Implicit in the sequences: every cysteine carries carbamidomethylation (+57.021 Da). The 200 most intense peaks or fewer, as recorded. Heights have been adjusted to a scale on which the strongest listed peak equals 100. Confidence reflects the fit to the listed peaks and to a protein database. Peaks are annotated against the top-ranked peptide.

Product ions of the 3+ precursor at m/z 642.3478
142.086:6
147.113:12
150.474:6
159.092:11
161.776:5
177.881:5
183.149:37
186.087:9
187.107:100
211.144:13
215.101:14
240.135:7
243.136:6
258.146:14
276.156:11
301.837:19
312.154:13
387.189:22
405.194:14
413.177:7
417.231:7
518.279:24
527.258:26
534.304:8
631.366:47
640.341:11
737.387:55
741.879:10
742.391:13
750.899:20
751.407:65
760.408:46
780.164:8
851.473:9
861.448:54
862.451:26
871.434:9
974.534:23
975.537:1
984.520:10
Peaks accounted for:
  147.113 y1 +K
  276.156 y2 +Q(+0.98)
  405.194 y3 +E
  518.279 y4 +I
  631.366 y5 +I
  760.408 y6 +E
  861.448 y7 +T
  974.534 y8 +L
  750.899 y13²⁺
  215.101 b2 +DV
  312.154 b3 +P
  258.146 y2-H2O
  387.189 y3-H2O
  742.391 y6-H2O
  741.879 y13-H2O²⁺
  187.107 a2
  183.149 int(PL-CO)
  186.087 int(GQ)
  211.144 int(PL)
  527.258 int(PPFGQ)
  640.341 int(PPFGQL)
  862.451 y7 13C
  975.537 y8 13C
Sequence: DVPLPPFGQLTEIIEQ(+0.98)K [almost certain, 99%]
Modified residues: deamidation on Q16
Elemental formula: C89H141N19O28
Theoretical neutral mass: 1924.0193 Da
Explained intensity: 70%
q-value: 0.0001
From protein: Amidase domain-containing protein (SMACR_07005, A0A8S8ZT19)
Precursor neutral mass: 1924.022 Da

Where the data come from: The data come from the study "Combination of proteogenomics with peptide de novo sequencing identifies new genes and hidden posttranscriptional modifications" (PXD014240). Biological source: Sordaria macrospora. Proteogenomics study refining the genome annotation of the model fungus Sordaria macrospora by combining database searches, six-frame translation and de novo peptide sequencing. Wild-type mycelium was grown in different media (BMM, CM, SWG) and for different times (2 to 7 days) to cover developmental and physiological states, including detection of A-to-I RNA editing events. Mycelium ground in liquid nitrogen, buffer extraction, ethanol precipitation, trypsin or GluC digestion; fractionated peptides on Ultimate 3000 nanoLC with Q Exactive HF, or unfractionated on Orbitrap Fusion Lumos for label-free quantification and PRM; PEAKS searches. The sample: strain: R19027 (wild type); genotype: wild type; genome: PRJNA391581; material: mycelium; time: 7 days; medium: BMM liquid medium; method: trypsin digestion, pH 8. Protease: trypsin.